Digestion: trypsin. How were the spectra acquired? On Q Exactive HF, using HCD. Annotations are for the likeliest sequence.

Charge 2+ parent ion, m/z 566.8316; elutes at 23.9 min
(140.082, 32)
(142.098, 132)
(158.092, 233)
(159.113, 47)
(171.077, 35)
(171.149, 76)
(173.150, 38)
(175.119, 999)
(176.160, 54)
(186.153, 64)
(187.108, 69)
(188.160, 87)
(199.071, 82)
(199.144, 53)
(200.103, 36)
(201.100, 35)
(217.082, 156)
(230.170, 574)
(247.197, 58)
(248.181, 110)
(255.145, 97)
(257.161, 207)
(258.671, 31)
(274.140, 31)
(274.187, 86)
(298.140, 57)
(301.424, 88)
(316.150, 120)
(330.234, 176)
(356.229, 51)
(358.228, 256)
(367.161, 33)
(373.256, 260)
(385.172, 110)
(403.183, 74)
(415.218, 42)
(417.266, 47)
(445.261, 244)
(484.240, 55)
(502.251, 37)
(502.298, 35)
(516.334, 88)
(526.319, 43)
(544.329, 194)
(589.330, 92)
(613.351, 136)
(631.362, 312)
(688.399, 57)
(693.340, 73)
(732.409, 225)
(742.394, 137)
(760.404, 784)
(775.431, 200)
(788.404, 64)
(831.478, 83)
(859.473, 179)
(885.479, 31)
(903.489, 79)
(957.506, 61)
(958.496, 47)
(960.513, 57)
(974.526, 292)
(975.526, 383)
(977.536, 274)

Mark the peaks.
y1 +R (175.119) | y2 +V (274.187) | y3 +V (373.256) | y4 +E (502.298) | y5 +S (589.330) | y6 +V (688.399) | y7 +S (775.431) | b1 +(tmt)-Q (358.228) | b2 +S (445.261) | b3 +V (544.329) | b4 +S (631.362) | b5 +E (760.404) | b6 +V (859.473) | y1-NH3 (158.092) | y2-NH3 (257.161) | y3-NH3 (356.229) | b3-H2O (526.319) | b4-H2O (613.351) | b5-H2O (742.394) | a1 (330.234) | a2 (417.266) | a3 (516.334) | a5 (732.409) | a6 (831.478) | internal SV-CO (159.113) | internal VV-CO (171.149) | internal SV (187.108) | internal SE-H2O (199.071) | internal VV (199.144) | internal SE (217.082) | internal SVS (274.140) | internal VSE-H2O (298.140) | internal VSE (316.150) | internal SVSE (403.183) | internal VSEV (415.218) | cleaved tag (230.170)

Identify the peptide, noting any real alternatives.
{"(tmt)-QSVSEVVR": "secure, 99%"}

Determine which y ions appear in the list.
y1, y2, y3, y4, y5, y6 and y7.

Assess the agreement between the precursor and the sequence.
The theoretical value, m/z 566.8298, yields a relative error of +3.1 ppm.

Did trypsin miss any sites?
Zero missed sites.